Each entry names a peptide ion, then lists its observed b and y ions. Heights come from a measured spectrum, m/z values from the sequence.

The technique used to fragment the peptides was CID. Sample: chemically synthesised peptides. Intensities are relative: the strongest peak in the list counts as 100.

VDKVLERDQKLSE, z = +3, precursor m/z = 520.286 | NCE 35
730.391[100.0] <y12(2+)>
608.830[98.8] <y10(2+)>
672.878[79.8] <y11(2+)>
559.296[71.9] <y9(2+)>
662.883[32.6] <b11(2+)>
478.264[25.8] <b8(2+)>
442.266[24.7] <b4>
706.399[24.7] <b12(2+)>
502.754[16.9] <y8(2+)>
604.330[16.9] <y5>
438.233[15.7] <y7(2+)>
606.341[15.7] <b10(2+)>
235.092[12.4] <y2>
555.350[11.2] <b5>
215.103[7.9] <b2>
343.198[7.9] <b3>
348.177[3.4] <y3>
420.751[3.4] <b7(2+)>
476.271[3.4] <y4>
684.393[3.4] <b6>
542.293[2.2] <b9(2+)>
719.357[2.2] <y6>
875.458[1.1] <y7>
955.521[1.1] <b8>

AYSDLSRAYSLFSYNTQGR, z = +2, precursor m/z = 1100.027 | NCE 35
881.947[100.0] <y15(2+)>
1406.670[17.0] <y12>
1172.569[14.0] <y10>
825.385[13.0] <y7>
1335.633[13.0] <y11>
972.453[12.0] <y8>
1085.537[10.0] <y9>
1374.669[9.0] <b12>
793.384[6.0] <b7>
1027.484[6.0] <b9>
1227.600[6.0] <b11>
864.421[5.0] <b8>
939.461[5.0] <y16(2+)>
1624.764[5.0] <b14>
738.353[3.0] <y6>
1064.508[3.0] <y18(2+)>
1114.516[3.0] <b10>
1461.701[3.0] <b13>
461.247[2.0] <y4>
557.762[2.0] <b10(2+)>
575.290[2.0] <y5>
781.889[2.0] <y13(2+)>
982.977[2.0] <y17(2+)>
1738.807[2.0] <b15>
1839.855[1.0] <b16>

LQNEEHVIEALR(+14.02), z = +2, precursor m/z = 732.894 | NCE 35
714.451[100.0] <y6>
612.323[57.0] <y10(2+)>
851.510[51.0] <y7>
615.382[39.0] <y5>
676.352[38.0] <y11(2+)>
980.552[28.0] <y8>
1223.638[23.0] <y10>
850.405[22.0] <b7>
373.256[19.0] <y3>
502.298[19.0] <y4>
963.489[14.0] <b8>
1092.532[13.0] <b9>
751.337[11.0] <b6>
1109.595[10.0] <y9>
582.288[8.0] <b10(2+)>
485.235[7.0] <b4>
638.830[7.0] <b11(2+)>
1276.653[7.0] <b11>
242.150[5.0] <b2>
357.729[5.0] <y6(2+)>
1163.569[5.0] <b10>
302.219[4.0] <y2>
356.193[4.0] <b3>
426.259[4.0] <y7(2+)>
490.780[4.0] <y8(2+)>
614.278[4.0] <b5>
482.248[3.0] <b8(2+)>
555.301[3.0] <y9(2+)>
376.172[2.0] <b6(2+)>
425.706[1.0] <b7(2+)>

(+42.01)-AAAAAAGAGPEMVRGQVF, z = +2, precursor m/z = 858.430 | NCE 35
775.891[100.0] <b17(2+)>
836.445[22.0] <y7>
654.321[20.0] <b9>
597.299[19.0] <b8>
606.336[19.0] <y5>
1119.562[19.0] <y10>
526.262[18.0] <b7>
1110.525[18.0] <b13>
1062.540[16.0] <y9>
726.357[15.0] <b16(2+)>
469.241[13.0] <b6>
398.203[12.0] <b5>
1266.626[11.0] <b14>
801.906[9.0] <y17(2+)>
766.388[7.0] <y16(2+)>
1011.456[6.0] <b12>
327.166[5.0] <b4>
1247.620[5.0] <y12>
450.235[4.0] <y4>
531.774[4.0] <y9(2+)>
1451.706[4.0] <b16>
256.129[3.0] <b3>
695.351[3.0] <y14(2+)>
705.404[3.0] <y6>
1190.599[3.0] <y11>
595.803[2.0] <y11(2+)>
633.817[2.0] <b14(2+)>
662.327[2.0] <b15(2+)>
730.869[2.0] <y15(2+)>
751.373[2.0] <b10>
880.416[2.0] <b11>
1318.657[2.0] <y13>
560.284[1.0] <y10(2+)>
624.314[1.0] <y12(2+)>

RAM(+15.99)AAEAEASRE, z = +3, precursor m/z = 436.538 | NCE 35
462.231[100.0] <y4>
459.211[94.0] <b9(2+)>
423.692[86.9] <b8(2+)>
359.171[83.3] <b7(2+)>
580.777[65.5] <b11(2+)>
391.194[58.3] <y3>
646.298[54.8] <b6>
331.659[42.8] <y6(2+)>
591.273[40.5] <y5>
323.652[29.8] <b6(2+)>
502.727[27.4] <b10(2+)>
517.255[21.4] <b5>
662.310[19.0] <y6>
717.335[19.0] <b7>
259.131[17.9] <b5(2+)>
446.218[14.3] <b4>
304.162[13.1] <y2>
148.060[11.9] <y1>
296.140[8.3] <y5(2+)>
791.353[8.3] <y7>
396.180[6.0] <y7(2+)>
846.377[4.8] <b8>
375.181[3.6] <b3>
223.613[2.4] <b4(2+)>
231.619[2.4] <y4(2+)>

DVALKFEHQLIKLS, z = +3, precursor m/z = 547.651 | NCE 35
713.924[100.0] <y12(2+)>
534.777[38.0] <b9(2+)>
470.748[34.0] <b8(2+)>
678.406[28.0] <y11(2+)>
768.451[27.0] <b13(2+)>
215.103[25.0] <b2>
621.864[25.0] <y10(2+)>
286.140[23.0] <b3>
573.397[21.0] <y5>
711.909[21.0] <b12(2+)>
647.861[16.0] <b11(2+)>
940.489[16.0] <b8>
460.313[15.0] <y4>
347.229[14.0] <y3>
557.816[11.0] <y9(2+)>
701.456[10.0] <y6>
419.761[9.0] <y7(2+)>
591.319[9.0] <b10(2+)>
399.224[8.0] <b4>
484.282[8.0] <y8(2+)>
803.430[8.0] <b7>
219.134[6.0] <y2>
527.319[6.0] <b5>
838.515[4.0] <y7>
967.557[4.0] <y8>
287.202[3.0] <y5(2+)>
351.231[3.0] <y6(2+)>
674.387[3.0] <b6>
1114.625[2.0] <y9>
1294.715[2.0] <b11>
337.697[1.0] <b6(2+)>
402.219[1.0] <b7(2+)>
1181.631[1.0] <b10>

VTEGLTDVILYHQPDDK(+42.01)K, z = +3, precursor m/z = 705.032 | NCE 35
956.986[100.0] <y16(2+)>
892.465[91.0] <y15(2+)>
807.412[83.0] <y13(2+)>
1007.510[37.0] <y17(2+)>
649.841[22.0] <y10(2+)>
593.299[21.0] <y9(2+)>
756.888[16.0] <y12(2+)>
863.954[13.0] <y14(2+)>
317.218[10.0] <y2>
644.325[9.0] <y5>
500.271[8.0] <b5>
536.757[8.0] <y8(2+)>
815.415[8.0] <b8>
699.375[7.0] <y11(2+)>
772.384[6.0] <y6>
455.225[5.0] <y7(2+)>
601.319[5.0] <b6>
841.425[5.0] <b15(2+)>
898.939[5.0] <b16(2+)>
909.442[5.0] <y7>
387.187[4.0] <b4>
928.499[4.0] <b9>
671.356[3.0] <b12(2+)>
716.346[3.0] <b7>
201.123[2.0] <b2>
432.245[2.0] <y3>
547.272[2.0] <y4>
735.385[2.0] <b13(2+)>
983.991[2.0] <b17(2+)>
1041.583[2.0] <b10>
1072.506[2.0] <y8>
1185.590[2.0] <y9>
1204.646[2.0] <b11>
274.140[1.0] <y4(2+)>
330.166[1.0] <b3>
783.912[1.0] <b14(2+)>

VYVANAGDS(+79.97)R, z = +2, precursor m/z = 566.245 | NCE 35
516.711[100.0] <y9(2+)>
869.351[46.0] <y8>
770.283[37.0] <y7>
263.139[36.0] <b2>
514.166[25.0] <y4>
699.246[23.0] <y6>
362.207[17.0] <b3>
585.203[14.0] <y5>
435.179[13.0] <y8(2+)>
433.245[12.0] <b4>
547.287[8.0] <b5>
618.325[7.0] <b6>
342.117[5.0] <y2>
790.373[4.0] <b8>
457.144[2.0] <y3>
175.119[1.0] <y1>